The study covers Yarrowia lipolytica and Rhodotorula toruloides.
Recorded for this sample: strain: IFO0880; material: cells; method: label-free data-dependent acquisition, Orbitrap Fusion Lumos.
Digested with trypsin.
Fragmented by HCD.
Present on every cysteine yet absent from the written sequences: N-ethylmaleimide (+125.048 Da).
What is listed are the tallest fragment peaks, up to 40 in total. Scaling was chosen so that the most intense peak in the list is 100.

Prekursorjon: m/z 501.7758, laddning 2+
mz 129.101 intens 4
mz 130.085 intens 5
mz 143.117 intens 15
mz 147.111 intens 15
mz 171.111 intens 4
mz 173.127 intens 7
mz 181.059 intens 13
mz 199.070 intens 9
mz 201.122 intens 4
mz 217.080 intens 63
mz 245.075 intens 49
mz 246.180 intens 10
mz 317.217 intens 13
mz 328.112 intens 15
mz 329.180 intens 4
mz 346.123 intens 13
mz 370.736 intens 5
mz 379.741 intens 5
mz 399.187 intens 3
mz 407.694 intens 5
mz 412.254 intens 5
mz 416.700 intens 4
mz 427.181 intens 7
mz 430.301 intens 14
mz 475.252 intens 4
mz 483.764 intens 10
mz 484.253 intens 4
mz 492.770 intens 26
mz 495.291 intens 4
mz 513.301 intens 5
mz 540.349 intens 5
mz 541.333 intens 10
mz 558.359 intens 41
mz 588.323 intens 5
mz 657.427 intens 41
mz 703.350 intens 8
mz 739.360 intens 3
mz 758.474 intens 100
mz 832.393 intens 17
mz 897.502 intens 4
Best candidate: DETVQLAVK (near certain, 99%)
Modifications: none | Calculated monoisotopic mass: 1001.5393 Da | Explained intensity: 83% | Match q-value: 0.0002 | Observed mass: 1001.537 Da
Marked peaks:
y_1-H2O 129.101
y_1-NH3 130.085
internal AV-CO 143.117
y_1 147.111
internal AV 171.111
internal TV-CO 173.127
internal TV 201.122
a_2 217.080
b_2 245.075
y_2 246.180
y_3 317.217
b_3-H2O 328.112
internal TVQ 329.180
b_3 346.123
y_7-H2O(2+) 370.736
y_7(2+) 379.741
internal VQLA 412.254
b_4-H2O 427.181
y_4 430.301
precursor-H2O(2+) 492.770
y_5-NH3 541.333
y_5 558.359
y_6 657.427
b_7-H2O 739.360
y_7 758.474